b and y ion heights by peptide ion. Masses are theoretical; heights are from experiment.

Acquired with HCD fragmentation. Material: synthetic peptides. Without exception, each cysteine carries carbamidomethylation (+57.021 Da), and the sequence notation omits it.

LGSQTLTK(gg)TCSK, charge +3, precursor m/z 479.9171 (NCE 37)
147.113, 16 = y1;
171.113, 22 = b2;
234.145, 32 = y2;
258.145, 5 = b3;
369.184, 4 = y5^2;
386.203, 6 = b4;
394.175, 48 = y3;
419.708, 9 = y6^2;
476.250, 3 = y7^2;
487.251, 7 = b5;
495.223, 100 = y4;
600.335, 1 = b6;
634.319, 1 = y10^2;
737.361, 34 = y5;
838.409, 61 = y6;
951.493, 22 = y7;
1052.541, 21 = y8

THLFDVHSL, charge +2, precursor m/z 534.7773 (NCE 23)
110.071, 12 = immonium H;
132.102, 4 = y1;
219.134, 16 = y2;
239.114, 99 = b2;
352.198, 34 = b3;
356.193, 14 = y3;
425.714, 52 = b7^2;
455.261, 34 = y4;
469.230, 40 = b8^2;
484.253, 28 = y8^2;
570.288, 8 = y5;
614.293, 37 = b5;
713.362, 19 = b6;
717.357, 40 = y6;
830.441, 100 = y7;
850.421, 9 = b7

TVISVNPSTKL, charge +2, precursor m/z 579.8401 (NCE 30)
132.102, 2 = y1;
201.123, 100 = b2;
260.197, 6 = y2;
314.207, 10 = b3;
361.245, 3 = y3;
379.724, 2 = y7^2;
401.239, 4 = b4;
448.277, 2 = y4;
479.782, 11 = y9^2;
545.329, 34 = y5;
614.351, 1 = b6;
659.372, 23 = y6;
758.441, 16 = y7;
845.473, 63 = y8;
958.557, 85 = y9